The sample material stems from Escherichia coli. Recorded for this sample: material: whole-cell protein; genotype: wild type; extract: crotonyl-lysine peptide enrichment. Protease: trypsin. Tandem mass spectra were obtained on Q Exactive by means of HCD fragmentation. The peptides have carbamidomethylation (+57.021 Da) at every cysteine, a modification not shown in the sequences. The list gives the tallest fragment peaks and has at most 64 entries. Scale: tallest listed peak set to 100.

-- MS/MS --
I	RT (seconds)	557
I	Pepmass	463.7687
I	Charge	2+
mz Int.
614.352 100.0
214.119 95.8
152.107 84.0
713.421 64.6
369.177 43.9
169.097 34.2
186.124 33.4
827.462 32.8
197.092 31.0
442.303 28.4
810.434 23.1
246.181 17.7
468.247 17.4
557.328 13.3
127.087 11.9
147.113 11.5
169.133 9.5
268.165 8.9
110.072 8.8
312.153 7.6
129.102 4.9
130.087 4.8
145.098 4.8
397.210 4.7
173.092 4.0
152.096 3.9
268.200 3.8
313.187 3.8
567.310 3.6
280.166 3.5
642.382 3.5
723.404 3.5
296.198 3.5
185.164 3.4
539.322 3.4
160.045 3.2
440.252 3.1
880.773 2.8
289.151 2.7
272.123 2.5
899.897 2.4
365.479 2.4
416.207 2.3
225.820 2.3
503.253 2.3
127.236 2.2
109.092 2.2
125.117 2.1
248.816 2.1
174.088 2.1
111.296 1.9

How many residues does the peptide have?
Residues: 8.

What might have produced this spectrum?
{"VNVGDK[Crotonyl]VK": 0.99}

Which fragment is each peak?
147.113 is y1, 246.181 is y2, 442.303 is y3, 557.328 is y4, 614.352 is y5, 713.421 is y6, 827.462 is y7, 214.119 is b2, 313.187 is b3, 129.102 is y1-H2O, 130.087 is y1-NH3, 539.322 is y4-H2O, 810.434 is y7-NH3, 197.092 is b2-NH3, 186.124 is a2, 268.200 is internal K[Crotonyl]V-CO, 272.123 is internal VGD, 296.198 is internal K[Crotonyl]V, 312.153 is internal DK[Crotonyl], 369.177 is internal GDK[Crotonyl], 468.247 is internal VGDK[Crotonyl]

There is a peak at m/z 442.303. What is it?
That's y3 at m/z 442.303, in other words the last 3 residues (KVK), charge 1+.